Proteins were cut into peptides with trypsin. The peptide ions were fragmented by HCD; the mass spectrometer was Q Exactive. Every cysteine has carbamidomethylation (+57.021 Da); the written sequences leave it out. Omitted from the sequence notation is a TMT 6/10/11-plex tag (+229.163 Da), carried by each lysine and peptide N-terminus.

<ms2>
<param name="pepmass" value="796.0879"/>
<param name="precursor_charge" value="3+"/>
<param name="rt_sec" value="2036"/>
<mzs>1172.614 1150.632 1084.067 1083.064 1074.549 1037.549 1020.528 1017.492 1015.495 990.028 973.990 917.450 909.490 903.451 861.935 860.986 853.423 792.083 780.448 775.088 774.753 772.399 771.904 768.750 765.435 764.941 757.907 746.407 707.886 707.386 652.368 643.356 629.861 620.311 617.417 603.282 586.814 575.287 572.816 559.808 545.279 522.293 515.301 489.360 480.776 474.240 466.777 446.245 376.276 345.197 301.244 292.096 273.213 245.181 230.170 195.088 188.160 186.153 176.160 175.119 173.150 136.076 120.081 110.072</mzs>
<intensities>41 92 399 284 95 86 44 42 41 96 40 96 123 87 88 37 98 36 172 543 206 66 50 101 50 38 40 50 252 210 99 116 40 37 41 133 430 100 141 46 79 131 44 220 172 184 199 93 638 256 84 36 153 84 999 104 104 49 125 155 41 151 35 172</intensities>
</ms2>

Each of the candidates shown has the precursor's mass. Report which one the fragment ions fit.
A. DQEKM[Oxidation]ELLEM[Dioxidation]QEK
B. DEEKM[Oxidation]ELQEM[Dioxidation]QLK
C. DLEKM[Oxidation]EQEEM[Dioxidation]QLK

Answer: B
The b and y ions that match come to 2 for A, 12 for B and 7 for C.

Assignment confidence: very likely, 90%
Explained peaks:
- 230.170: tag ion
- 245.181: y2²⁺
- 345.197: b1
- 376.276: y1
- 446.245: a2
- 474.240: b2
- 480.776: b4²⁺
- 489.360: y2
- 575.287: a3
- 603.282: b3
- 617.417: y3
- 774.753: precursor-CH4SO³⁺
- 775.088: precursor-CH4SO³⁺ 13C
- 780.448: y4
- 909.490: y5
- 1020.528: y6-NH3
- 1037.549: y6
- 1150.632: y7
- 1172.614: b6-CH4SO